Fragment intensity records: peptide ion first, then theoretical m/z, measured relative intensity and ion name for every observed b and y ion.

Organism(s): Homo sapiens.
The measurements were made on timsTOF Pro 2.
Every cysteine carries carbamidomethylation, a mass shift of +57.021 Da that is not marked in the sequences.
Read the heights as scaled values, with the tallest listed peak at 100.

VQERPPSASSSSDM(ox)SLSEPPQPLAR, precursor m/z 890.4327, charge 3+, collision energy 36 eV
> picco 389.732: 100 y7++
> picco 456.293: 56 y4
> picco 497.769: 49 y9++
> picco 513.278: 19 b4
> picco 584.352: 44 y5
> picco 607.294: 44 b12++
> picco 664.807: 20 b13++
> picco 681.404: 41 y6
> picco 738.325: 45 b14++
> picco 778.457: 44 y7
> picco 838.383: 34 b16++
> picco 881.899: 31 b17++
> picco 907.500: 31 y8
> picco 946.421: 52 b18++
> picco 952.485: 16 b9
> picco 994.532: 33 y9
> picco 1213.581: 21 b12
> picco 1328.608: 11 b13

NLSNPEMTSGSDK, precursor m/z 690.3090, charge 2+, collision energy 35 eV
> picco 429.209: 44 b4
> picco 594.273: 62 y6
> picco 725.313: 87 y7
> picco 854.356: 61 y8
> picco 951.409: 100 y9
> picco 1065.452: 19 y10
> picco 1152.484: 63 y11

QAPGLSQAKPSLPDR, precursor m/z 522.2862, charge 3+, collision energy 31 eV
> picco 290.146: 17 y2
> picco 342.687: 16 y6++
> picco 387.199: 44 y3
> picco 500.283: 19 y4
> picco 506.283: 16 y9++
> picco 549.799: 62 y10++
> picco 554.293: 20 b6
> picco 587.315: 20 y5
> picco 606.341: 22 y11++
> picco 634.852: 18 y12++
> picco 683.378: 38 y13++
> picco 684.367: 100 y6
> picco 718.896: 16 y14++
> picco 753.389: 15 b8
> picco 812.462: 17 y7
> picco 883.500: 21 y8
> picco 1011.558: 18 y9
> picco 1098.590: 15 y10
> picco 1211.674: 11 y11
> picco 1268.696: 8 y12

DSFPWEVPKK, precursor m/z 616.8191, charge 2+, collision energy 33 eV
> picco 372.261: 100 y3
> picco 447.187: 44 b4
> picco 471.329: 28 y4
> picco 600.372: 43 y5
> picco 786.451: 40 y6
> picco 883.504: 35 y7
> picco 1030.572: 62 y8

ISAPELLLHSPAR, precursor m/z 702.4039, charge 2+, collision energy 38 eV
> picco 343.209: 44 y3
> picco 369.213: 46 b4
> picco 430.241: 88 y4
> picco 498.256: 50 b5
> picco 567.300: 100 y5
> picco 611.340: 55 b6
> picco 680.384: 80 y6
> picco 724.424: 39 b7
> picco 793.468: 46 y7
> picco 906.552: 26 y8
> picco 974.567: 4 b9
> picco 1035.595: 45 y9
> picco 1132.647: 33 y10
> picco 1203.684: 32 y11
> picco 1290.716: 42 y12

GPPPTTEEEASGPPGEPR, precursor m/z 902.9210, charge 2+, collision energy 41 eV
> picco 272.172: 100 y2
> picco 450.235: 67 b5
> picco 551.282: 69 b6
> picco 652.341: 63 y6
> picco 680.325: 85 b7
> picco 796.395: 76 y8
> picco 867.432: 77 y9
> picco 938.410: 73 b9
> picco 1125.517: 73 y11
> picco 1355.607: 56 y13
> picco 1553.708: 71 y15

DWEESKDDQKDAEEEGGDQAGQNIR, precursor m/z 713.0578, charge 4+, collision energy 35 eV
> picco 302.114: 17 b2
> picco 402.246: 9 y3
> picco 431.156: 20 b3
> picco 530.305: 23 y4
> picco 587.326: 100 y5
> picco 647.231: 19 b5
> picco 658.363: 53 y6
> picco 688.784: 17 b11++
> picco 724.302: 14 b12++
> picco 786.422: 35 y7
> picco 788.824: 20 b13++
> picco 853.345: 40 b14++
> picco 890.353: 14 b7
> picco 917.866: 13 b15++
> picco 946.377: 17 b16++
> picco 958.470: 12 y9
> picco 974.888: 34 b17++
> picco 1005.380: 14 b8
> picco 1032.401: 19 b18++
> picco 1096.430: 28 b19++
> picco 1133.438: 15 b9

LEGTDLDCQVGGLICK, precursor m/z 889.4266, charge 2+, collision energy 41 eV
> picco 307.143: 26 y2
> picco 401.203: 42 b4
> picco 420.228: 35 y3
> picco 516.230: 32 b5
> picco 590.333: 34 y5
> picco 629.314: 37 b6
> picco 647.354: 28 y6
> picco 744.341: 32 b7
> picco 746.423: 100 y7
> picco 874.482: 24 y8
> picco 1034.512: 14 y9
> picco 1131.499: 20 b10
> picco 1149.539: 15 y10
> picco 1188.520: 35 b11
> picco 1262.623: 30 y11
> picco 1358.626: 26 b13
> picco 1377.650: 36 y12
> picco 1535.719: 14 y14

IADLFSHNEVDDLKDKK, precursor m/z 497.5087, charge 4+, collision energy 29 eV
> picco 275.208: 45 y2
> picco 316.211: 33 y5++
> picco 390.235: 65 y3
> picco 392.703: 92 b7++
> picco 518.330: 58 y4
> picco 602.314: 83 y10++
> picco 631.414: 60 y5
> picco 670.844: 79 y11++
> picco 714.360: 55 y12++
> picco 746.441: 58 y6
> picco 787.894: 100 y13++
> picco 844.436: 86 y14++
> picco 861.468: 35 y7
> picco 901.950: 45 y15++
> picco 960.536: 53 y8

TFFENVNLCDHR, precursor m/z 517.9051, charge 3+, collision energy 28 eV
> picco 249.123: 100 b2
> picco 312.178: 37 y2
> picco 396.192: 33 b3
> picco 427.205: 43 y3
> picco 457.219: 42 y7++
> picco 514.241: 31 y8++
> picco 578.762: 53 y9++
> picco 587.235: 53 y4
> picco 639.277: 40 b5
> picco 652.296: 81 y10++
> picco 700.320: 85 y5
> picco 725.830: 32 y11++
> picco 738.346: 45 b6
> picco 814.362: 29 y6
> picco 852.389: 27 b7
> picco 913.431: 30 y7
> picco 1027.474: 25 y8
> picco 1156.516: 15 y9

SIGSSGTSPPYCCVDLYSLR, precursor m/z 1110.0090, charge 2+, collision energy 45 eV
> picco 375.235: 49 y3
> picco 432.209: 45 b5
> picco 489.230: 84 b6
> picco 538.298: 73 y4
> picco 590.278: 42 b7
> picco 677.310: 100 b8
> picco 766.409: 50 y6
> picco 774.363: 19 b9
> picco 1034.479: 30 b11
> picco 1542.708: 36 y12

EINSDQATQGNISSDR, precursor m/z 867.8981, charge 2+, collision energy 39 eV
> picco 290.146: 47 y2
> picco 357.177: 100 b3
> picco 464.210: 98 y4
> picco 559.236: 67 b5
> picco 577.294: 64 y5
> picco 687.294: 57 b6
> picco 691.337: 56 y6
> picco 748.358: 46 y7
> picco 758.332: 66 b7
> picco 859.379: 18 b8
> picco 876.417: 57 y8
> picco 977.465: 69 y9
> picco 987.438: 40 b9
> picco 1048.502: 34 y10
> picco 1176.560: 36 y11
> picco 1291.587: 54 y12

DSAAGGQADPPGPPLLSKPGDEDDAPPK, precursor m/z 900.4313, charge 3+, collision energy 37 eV
> picco 274.103: 57 b3
> picco 402.162: 58 b5
> picco 412.255: 100 y4
> picco 527.282: 57 y5
> picco 587.242: 75 b7
> picco 658.279: 53 b8
> picco 684.836: 62 y13++
> picco 771.352: 42 y7
> picco 773.306: 56 b9
> picco 838.430: 43 y16++
> picco 886.379: 48 y8
> picco 907.458: 51 b20++
> picco 963.994: 98 y19++
> picco 964.971: 71 b21++
> picco 1021.508: 70 y20++
> picco 1040.453: 12 y10
> picco 1057.026: 55 y21++
> picco 1121.055: 63 y22++
> picco 1149.566: 86 y23++
> picco 1178.077: 43 y24++